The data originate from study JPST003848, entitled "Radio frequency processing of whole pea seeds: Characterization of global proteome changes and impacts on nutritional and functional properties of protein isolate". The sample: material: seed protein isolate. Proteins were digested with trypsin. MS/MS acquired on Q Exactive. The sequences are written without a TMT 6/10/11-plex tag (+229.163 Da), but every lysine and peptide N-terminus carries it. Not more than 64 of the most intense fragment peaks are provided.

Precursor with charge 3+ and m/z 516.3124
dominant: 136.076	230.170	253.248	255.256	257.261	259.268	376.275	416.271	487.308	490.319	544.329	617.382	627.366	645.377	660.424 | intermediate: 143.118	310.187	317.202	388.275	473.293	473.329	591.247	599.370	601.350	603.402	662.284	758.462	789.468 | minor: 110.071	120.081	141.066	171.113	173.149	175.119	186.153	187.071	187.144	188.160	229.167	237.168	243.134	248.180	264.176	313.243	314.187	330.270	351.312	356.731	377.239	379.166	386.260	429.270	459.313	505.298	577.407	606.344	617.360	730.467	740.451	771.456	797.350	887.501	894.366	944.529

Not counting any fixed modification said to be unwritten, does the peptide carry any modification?
No, nothing to report.

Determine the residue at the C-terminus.
Lysine, written K.

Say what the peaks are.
{"y1 +K": 376.275, "y2 +N": 490.319, "y3 +L": 603.402, "y4 +G": 660.424, "y5 +E": 789.468, "b1 +S": 317.202, "b2 +V": 416.271, "b3 +A": 487.308, "b4 +G": 544.329, "b5 +T": 645.377, "b6 +I": 758.462, "b7 +E": 887.501, "b8 +G": 944.529, "y2-NH3": 473.293, "y5-H2O": 771.456, "b5-H2O": 627.366, "b6-H2O": 740.451, "a2": 388.275, "a3": 459.313, "a5": 617.382, "a6": 730.467, "VA-CO internal": 143.118, "VA internal": 171.113, "EG internal": 187.071, "IE internal": 243.134, "tag ion": 230.170}

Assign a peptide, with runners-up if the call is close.
SVAGTIEGLNK (near certain)

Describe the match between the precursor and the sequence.
Calc. m/z 516.3117, error +1.4 ppm.

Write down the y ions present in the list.
y1, y2, y3, y4 and y5.

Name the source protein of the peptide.
Uncharacterized protein (KIW84_071809, A0A9D4VK09, Pisum sativum), residues 166 to 176.